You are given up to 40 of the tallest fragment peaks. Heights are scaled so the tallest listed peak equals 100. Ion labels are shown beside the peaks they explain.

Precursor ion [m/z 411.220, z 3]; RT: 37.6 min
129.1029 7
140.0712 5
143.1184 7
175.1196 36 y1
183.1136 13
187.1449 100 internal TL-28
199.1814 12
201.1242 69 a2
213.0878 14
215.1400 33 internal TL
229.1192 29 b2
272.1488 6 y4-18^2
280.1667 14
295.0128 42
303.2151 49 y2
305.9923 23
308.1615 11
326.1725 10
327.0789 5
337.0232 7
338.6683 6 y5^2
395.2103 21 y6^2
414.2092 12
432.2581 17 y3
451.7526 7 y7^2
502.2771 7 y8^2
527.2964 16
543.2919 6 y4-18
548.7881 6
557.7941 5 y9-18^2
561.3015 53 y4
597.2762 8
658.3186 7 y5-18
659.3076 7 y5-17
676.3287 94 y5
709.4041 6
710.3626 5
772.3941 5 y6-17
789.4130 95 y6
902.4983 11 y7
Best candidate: VETLLDEEKR [90%]
PTMs: none
Formula: C52H90N14O20
Calculated mass: 1230.6456 Da
Precursor neutral mass: 1230.638 Da

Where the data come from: In terms of species, the sample is from Homo sapiens. Ions fragmented via HCD.